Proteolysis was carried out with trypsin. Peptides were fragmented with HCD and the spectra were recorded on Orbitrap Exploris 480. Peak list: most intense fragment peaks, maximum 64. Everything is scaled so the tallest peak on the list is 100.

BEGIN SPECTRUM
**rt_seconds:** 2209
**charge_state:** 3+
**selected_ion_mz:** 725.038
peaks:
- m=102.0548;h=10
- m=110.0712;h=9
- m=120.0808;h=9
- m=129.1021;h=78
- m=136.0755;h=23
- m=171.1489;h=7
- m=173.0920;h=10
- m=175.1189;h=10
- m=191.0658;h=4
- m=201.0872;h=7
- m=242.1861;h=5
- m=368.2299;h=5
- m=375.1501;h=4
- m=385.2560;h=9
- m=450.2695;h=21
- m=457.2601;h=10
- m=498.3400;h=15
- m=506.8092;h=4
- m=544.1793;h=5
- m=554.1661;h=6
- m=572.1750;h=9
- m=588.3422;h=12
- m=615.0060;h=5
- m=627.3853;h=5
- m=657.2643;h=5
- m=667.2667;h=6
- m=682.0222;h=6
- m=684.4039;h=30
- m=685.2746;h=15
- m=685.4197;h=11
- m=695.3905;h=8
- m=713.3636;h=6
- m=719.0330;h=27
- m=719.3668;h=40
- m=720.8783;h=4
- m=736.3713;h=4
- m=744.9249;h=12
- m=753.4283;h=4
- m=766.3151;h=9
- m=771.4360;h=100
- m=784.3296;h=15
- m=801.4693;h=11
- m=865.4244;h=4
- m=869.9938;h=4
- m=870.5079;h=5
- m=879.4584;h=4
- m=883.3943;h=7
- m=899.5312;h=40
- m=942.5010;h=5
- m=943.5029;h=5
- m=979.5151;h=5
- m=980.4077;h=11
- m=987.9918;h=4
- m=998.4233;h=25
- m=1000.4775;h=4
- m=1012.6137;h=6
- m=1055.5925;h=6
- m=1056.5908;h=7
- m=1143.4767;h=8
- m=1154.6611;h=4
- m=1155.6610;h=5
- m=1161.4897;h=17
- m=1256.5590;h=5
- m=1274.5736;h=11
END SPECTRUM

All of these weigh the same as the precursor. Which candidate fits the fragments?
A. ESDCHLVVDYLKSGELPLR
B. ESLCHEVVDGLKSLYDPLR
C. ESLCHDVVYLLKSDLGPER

Best fit: A
Matched b and y ions per candidate: 21 for A, 2 for B and 6 for C.

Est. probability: 99%
Interpreted peaks:
102.0548  a1
110.0712  immonium H
136.0755  immonium Y
175.1189  y1
242.1861  internal LK
368.2299  y3-NH3
385.2560  y3
450.2695  y8 2+
498.3400  y4
506.8092  y9 2+
544.1793  a5
554.1661  b5-H2O
572.1750  b5
588.3422  y10 2+
627.3853  y5
682.0222  y18 3+
684.4039  y6
695.3905  y12 2+
719.0330  precursor-H2O 3+
719.3668  precursor-NH3 3+
744.9249  y13 2+
753.4283  y7-H2O
766.3151  b7-H2O
771.4360  y7
784.3296  b7
801.4693  y14 2+
869.9938  y15 2+
883.3943  b8
899.5312  y8
980.4077  b9-H2O
998.4233  b9
1012.6137  y9
1143.4767  b10-H2O
1161.4897  b10
1256.5590  b11-H2O
1274.5736  b11
Another precursor seems to contribute: VVDIRPFDLVVVKDDSPSGD/3 at m/z 724.71, with y2 191.0658, y4 375.1501, b8 942.5010, b9 1055.5925, b10 1154.6611